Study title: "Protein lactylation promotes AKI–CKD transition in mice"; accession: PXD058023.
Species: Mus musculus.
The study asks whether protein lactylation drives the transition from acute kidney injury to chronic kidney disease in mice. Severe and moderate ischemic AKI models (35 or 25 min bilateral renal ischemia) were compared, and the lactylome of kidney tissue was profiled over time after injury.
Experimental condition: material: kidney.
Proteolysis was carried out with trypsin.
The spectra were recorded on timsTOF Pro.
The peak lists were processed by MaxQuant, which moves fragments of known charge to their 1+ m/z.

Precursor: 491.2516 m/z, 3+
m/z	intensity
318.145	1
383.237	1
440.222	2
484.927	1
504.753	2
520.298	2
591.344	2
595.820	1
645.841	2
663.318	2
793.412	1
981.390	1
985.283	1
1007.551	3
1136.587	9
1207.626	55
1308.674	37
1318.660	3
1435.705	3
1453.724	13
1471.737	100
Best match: YTAEK(hib)C(cam)IHHVK
Estimated confidence: highly likely
Next best: none close
Molecular formula: C65H102N18O19S
Precursor mass error: +2.7 ppm
Backbone bonds with an ion: 8 of 10
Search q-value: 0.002
Labelled peaks: 1471.737 precursor | 1207.626 y9 | 1308.674 y10 | 1136.587 y8 | 1007.551 y7 | 663.318 b10++ | 645.841 y10-H2O++ | 520.298 y4 | 318.145 b3-H2O | 383.237 y3 | 793.412 y6